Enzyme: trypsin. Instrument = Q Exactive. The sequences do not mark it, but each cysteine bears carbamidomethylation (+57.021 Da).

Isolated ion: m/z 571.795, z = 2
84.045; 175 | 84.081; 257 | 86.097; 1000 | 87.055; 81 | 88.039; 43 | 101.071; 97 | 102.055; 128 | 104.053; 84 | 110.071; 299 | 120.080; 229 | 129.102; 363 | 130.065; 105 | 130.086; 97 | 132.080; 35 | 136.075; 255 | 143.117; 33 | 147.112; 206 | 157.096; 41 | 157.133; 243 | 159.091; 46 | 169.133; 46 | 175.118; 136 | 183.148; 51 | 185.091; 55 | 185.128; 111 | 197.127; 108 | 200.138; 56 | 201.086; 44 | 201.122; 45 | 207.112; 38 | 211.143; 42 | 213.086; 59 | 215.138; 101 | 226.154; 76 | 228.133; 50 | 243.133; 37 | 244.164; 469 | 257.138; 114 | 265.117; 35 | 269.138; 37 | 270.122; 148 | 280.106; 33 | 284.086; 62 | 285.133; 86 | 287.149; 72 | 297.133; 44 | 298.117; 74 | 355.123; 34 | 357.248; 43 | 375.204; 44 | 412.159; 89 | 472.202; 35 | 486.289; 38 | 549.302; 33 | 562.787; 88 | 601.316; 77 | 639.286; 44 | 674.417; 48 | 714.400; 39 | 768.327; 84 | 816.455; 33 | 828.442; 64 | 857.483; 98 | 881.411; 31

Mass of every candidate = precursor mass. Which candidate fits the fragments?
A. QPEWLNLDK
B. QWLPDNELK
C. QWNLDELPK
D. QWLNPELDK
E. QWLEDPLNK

Answer: C, QWNLDELPK.

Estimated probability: 99%
Peak labels:
y1+ 147.112
y2+ 244.164
y3+ 357.248
y4+ 486.289
y5+ 601.316
y6+ 714.400
y7+ 828.442
y1-H2O+ 129.102
y1-NH3+ 130.086
y2-H2O+ 226.154
b2-H2O+ 297.133
b2-NH3+ 298.117
b3-NH3+ 412.159
b5-H2O+ 639.286
b6-H2O+ 768.327
b7-H2O+ 881.411
a1+ 101.071
a2+ 287.149
parent-H2O++ 562.787
internal NLDE 472.202
Imm-E-H2O 84.045
Imm-K-NH3 84.081
Imm-L/I 86.097
Imm-N 87.055
Imm-D 88.039
Imm-E 102.055
Imm-W 159.091